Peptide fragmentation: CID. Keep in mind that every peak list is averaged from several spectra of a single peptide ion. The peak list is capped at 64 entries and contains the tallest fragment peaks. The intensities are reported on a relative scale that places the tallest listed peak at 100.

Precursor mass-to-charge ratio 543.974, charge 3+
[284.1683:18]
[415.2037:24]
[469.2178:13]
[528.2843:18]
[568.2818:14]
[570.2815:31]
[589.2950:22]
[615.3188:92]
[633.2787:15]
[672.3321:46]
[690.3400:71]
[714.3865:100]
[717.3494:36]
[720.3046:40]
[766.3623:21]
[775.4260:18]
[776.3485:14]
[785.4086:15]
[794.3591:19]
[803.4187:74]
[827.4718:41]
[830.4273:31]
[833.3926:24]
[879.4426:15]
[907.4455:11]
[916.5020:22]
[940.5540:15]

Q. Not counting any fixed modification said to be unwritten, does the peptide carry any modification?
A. No modifications to list.

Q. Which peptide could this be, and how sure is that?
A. KESMLTLLVSLMHK (very strong)

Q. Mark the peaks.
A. y2 284.17, y3 415.20, internal SLMH 469.22, y4 528.28, b5 589.30, y5 615.32, b6-H2O 672.33, b6 690.34, y6 714.39, a7 775.43, b7-H2O 785.41, b7 803.42, y7 827.47, b8 916.50, y8 940.55

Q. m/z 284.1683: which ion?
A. Peak at m/z 284.1683, assigned y2: the last 2 residues (HK), charge 1+.

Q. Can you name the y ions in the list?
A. y2, y3, y4, y5, y6, y7 and y8.

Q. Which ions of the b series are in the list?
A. b5, b6, b7 and b8.

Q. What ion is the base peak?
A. m/z 714.3865 corresponds to y6, i.e. the last 6 residues (VSLMHK), charge 1+.